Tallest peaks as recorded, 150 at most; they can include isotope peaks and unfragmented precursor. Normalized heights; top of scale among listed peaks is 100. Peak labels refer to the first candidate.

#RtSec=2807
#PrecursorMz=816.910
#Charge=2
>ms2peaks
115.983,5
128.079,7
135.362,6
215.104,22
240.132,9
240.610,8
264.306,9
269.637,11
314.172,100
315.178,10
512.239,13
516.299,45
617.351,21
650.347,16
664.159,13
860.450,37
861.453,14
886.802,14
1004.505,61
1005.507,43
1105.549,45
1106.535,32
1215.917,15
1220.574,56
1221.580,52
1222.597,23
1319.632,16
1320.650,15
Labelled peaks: 516.299 -> y4, 617.351 -> y5 +T, 860.450 -> y7 +GW, 1004.505 -> y9 +GS, 1105.549 -> y10 +T, 1220.574 -> y11 +D, 1319.632 -> y12 +V, 215.104 -> b2 +VD, 314.172 -> b3 +V, 315.178 -> b3 isotope, 861.453 -> y7 isotope, 1005.507 -> y9 isotope, 1221.580 -> y11 isotope
Sequences that fit: {"VDVVDTGSGWTPLMR": "99%"}
Modified residues: none | Formula: C71H113N19O23S | Calculated monoisotopic mass: 1631.7977 Da | Explained intensity: 73% | Bonds covered: 8 of 14 | Organism: Homo sapiens | Precursor neutral mass: 1631.805 Da | Stretches of unproven order: V1-D2, G7-S8, G9-W10, P12-R15

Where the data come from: Material from Homo sapiens was analysed. The data were collected using HCD fragmentation.